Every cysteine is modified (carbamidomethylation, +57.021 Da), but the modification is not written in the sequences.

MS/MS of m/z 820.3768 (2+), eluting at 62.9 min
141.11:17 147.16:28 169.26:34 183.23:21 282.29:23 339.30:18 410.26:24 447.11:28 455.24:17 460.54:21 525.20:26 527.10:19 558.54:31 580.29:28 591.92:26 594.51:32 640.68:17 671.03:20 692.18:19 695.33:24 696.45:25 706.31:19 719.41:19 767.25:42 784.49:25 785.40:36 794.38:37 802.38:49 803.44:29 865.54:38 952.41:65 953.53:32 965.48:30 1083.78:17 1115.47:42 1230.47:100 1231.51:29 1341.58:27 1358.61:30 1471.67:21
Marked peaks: a2 = 141.11; y1 = 147.16; b2 = 169.26; b3 = 282.29; b4 = 410.26; b5 = 525.20; y9++ = 558.54; y4 = 580.29; y11-H2O++ = 671.03; y5 = 695.33; y6 = 794.38; y7 = 865.54; y8 = 952.41; y8 M+1 = 953.53; y9 = 1115.47; y10 = 1230.47; y10 M+1 = 1231.51; y11-NH3 = 1341.58; y11 = 1358.61; y12 = 1471.67
Best hit: APLQDYSAVDCCIK (very strong)
PTMs: only the fixed ones
Formula: C69H110N18O24S2
Calculated monoisotopic mass: 1638.7382 Da
Explained intensity: 57%
Backbone bonds with an ion: 10 of 13
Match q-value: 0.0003
Residues the ladder does not order: A1-P2, C11-I13

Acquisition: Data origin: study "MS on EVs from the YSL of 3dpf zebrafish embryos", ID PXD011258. Organism(s): Danio rerio. Sample details: material: extracellular vesicles. For digestion, trypsin was used. Mass spectrometer: LTQ Orbitrap. Fragmentation method: HCD. Fragment masses are of low resolution, good to about 0.5 m/z.